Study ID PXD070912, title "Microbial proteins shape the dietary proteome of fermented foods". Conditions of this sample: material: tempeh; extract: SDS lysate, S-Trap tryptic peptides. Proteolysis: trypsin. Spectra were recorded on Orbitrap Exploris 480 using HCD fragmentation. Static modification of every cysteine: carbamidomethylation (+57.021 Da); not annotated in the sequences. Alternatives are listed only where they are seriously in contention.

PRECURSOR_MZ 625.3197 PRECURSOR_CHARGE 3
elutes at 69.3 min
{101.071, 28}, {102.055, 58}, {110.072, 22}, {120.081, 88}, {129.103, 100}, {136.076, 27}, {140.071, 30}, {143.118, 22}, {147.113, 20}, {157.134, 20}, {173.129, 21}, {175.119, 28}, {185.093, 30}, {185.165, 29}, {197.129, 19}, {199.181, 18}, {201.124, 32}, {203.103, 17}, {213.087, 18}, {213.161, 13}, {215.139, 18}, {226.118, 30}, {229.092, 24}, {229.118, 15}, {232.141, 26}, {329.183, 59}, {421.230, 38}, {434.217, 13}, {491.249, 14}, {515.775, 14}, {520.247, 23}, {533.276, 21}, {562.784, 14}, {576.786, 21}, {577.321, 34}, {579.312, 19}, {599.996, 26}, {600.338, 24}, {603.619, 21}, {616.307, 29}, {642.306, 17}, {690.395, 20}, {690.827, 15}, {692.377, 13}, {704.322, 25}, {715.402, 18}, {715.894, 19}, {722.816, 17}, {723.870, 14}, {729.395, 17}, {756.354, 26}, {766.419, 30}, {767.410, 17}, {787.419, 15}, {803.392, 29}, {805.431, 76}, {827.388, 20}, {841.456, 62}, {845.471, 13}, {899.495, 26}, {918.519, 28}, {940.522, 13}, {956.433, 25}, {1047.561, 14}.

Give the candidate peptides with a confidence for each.
VTDPTGAGGAEIDITTVEK
ID confidence: almost certain, 99%

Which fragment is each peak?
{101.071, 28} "?", {102.055, 58} "Imm-E", {110.072, 22} "?", {120.081, 88} "?", {129.103, 100} "y1-H2O", {136.076, 27} "?", {140.071, 30} "?", {143.118, 22} "?", {147.113, 20} "y1", {157.134, 20} "?", {173.129, 21} "a2", {175.119, 28} "?", {185.093, 30} "?", {185.165, 29} "?", {197.129, 19} "?", {199.181, 18} "?", {201.124, 32} "b2", {203.103, 17} "?", {213.087, 18} "?", {213.161, 13} "?", {215.139, 18} "?", {226.118, 30} "?", {229.092, 24} "?", {229.118, 15} "?", {232.141, 26} "?", {329.183, 59} "?", {421.230, 38} "?", {434.217, 13} "?", {491.249, 14} "?", {515.775, 14} "y9-NH3++", {520.247, 23} "?", {533.276, 21} "?", {562.784, 14} "?", {576.786, 21} "?", {577.321, 34} "y5", {579.312, 19} "y11-H2O++", {599.996, 26} "?", {600.338, 24} "?", {603.619, 21} "?", {616.307, 29} "?", {642.306, 17} "b7", {690.395, 20} "y6", {690.827, 15} "?", {692.377, 13} "?", {704.322, 25} "?", {715.402, 18} "?", {715.894, 19} "?", {722.816, 17} "?", {723.870, 14} "?", {729.395, 17} "?", {756.354, 26} "b9", {766.419, 30} "?", {767.410, 17} "?", {787.419, 15} "y7-H2O", {803.392, 29} "?", {805.431, 76} "y7", {827.388, 20} "b10", {841.456, 62} "?", {845.471, 13} "?", {899.495, 26} "?", {918.519, 28} "y8", {940.522, 13} "?", {956.433, 25} "b11", {1047.561, 14} "y9".

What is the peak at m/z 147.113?
m/z 147.113 = y1; the last residue (K), charge 1+.

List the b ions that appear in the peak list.
b2, b7, b9, b10 and b11.

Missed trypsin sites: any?
There are none.

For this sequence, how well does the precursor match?
The deviation from the calculated m/z of 625.3178 is +3.0 ppm.